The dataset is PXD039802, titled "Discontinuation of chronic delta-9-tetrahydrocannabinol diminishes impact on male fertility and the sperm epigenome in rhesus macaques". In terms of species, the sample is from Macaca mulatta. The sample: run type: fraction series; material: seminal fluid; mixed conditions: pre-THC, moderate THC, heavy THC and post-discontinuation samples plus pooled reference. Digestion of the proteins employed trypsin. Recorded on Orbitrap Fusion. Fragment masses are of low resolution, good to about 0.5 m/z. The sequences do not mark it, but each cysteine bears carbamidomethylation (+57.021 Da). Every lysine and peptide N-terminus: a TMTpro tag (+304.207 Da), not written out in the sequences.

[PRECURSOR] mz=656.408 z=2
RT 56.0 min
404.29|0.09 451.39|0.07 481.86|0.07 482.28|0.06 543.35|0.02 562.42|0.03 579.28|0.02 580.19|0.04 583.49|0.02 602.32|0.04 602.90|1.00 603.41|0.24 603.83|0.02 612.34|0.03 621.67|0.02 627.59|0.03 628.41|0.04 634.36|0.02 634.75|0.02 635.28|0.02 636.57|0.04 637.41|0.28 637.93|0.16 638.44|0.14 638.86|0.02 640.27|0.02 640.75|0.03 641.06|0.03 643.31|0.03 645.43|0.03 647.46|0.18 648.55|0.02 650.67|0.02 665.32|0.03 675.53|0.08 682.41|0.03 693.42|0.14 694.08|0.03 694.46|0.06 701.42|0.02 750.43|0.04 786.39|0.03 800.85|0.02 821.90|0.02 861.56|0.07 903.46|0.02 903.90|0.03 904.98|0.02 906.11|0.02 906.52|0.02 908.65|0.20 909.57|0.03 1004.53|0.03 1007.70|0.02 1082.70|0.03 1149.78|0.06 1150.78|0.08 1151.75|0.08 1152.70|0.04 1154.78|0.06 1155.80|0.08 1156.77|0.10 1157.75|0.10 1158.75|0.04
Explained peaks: [(637.41, "y3"), (908.65, "y6"), (404.29, "b1"), (675.53, "b4"), (451.39, "y1"), (861.56, "b6"), (750.43, "y4"), (909.57, "y6 isotope")]
Plausible peptides:
  VGTLGEK	98%
Chemical formula: C46[13C]14H104N10[15N]4O17
Calculated monoisotopic mass: 1310.8055 Da
Matched intensity: 19%
Cleavages seen: 4 of 6
Protein match: Chromosome 20 C16orf89 homolog (C20H16orf89, A0A5F7Z7T4)
Taxon: Macaca mulatta
Order not fixed by the main ion series: G2-T3, G5-E6